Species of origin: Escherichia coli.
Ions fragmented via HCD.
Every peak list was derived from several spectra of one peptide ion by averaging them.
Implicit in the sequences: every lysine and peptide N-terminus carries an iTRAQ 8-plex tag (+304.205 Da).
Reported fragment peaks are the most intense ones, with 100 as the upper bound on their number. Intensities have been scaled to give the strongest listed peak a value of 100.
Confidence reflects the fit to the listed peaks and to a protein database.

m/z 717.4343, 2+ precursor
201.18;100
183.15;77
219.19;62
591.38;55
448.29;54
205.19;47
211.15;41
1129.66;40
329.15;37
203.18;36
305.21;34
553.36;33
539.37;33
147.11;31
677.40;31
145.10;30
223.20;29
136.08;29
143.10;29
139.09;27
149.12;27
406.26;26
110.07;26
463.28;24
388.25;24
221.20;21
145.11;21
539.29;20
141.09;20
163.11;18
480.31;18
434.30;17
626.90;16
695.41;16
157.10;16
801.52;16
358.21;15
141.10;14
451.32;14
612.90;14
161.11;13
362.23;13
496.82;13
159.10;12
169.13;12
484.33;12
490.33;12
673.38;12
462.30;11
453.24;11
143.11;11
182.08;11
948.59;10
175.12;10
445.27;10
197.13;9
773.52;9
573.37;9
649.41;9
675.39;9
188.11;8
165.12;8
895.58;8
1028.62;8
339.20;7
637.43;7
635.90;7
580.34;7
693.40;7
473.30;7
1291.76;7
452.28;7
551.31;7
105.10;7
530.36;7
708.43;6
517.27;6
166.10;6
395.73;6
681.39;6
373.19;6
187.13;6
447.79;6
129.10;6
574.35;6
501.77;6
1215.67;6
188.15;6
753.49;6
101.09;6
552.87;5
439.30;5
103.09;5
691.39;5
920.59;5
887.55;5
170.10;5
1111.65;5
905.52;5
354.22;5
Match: TGKPIFY
Estimated confidence: 0.90
Runners-up: nothing close
Share of listed intensity explained: 16%
Cleavages seen: 6 of 6
Protein's organism: Escherichia coli
Assigned peaks:
182.08 y1 +Y
329.15 y2 +F
539.29 y4 +PI
1028.62 y6 +GK
406.26 b1 +T
463.28 b2 +G
895.58 b3 +K
496.82 b4^2 +P
553.36 b5^2 +I
626.90 b6^2 +F
445.27 b2-H2O
708.43 parent-H2O^2
136.08 Y immonium
305.21 whole tag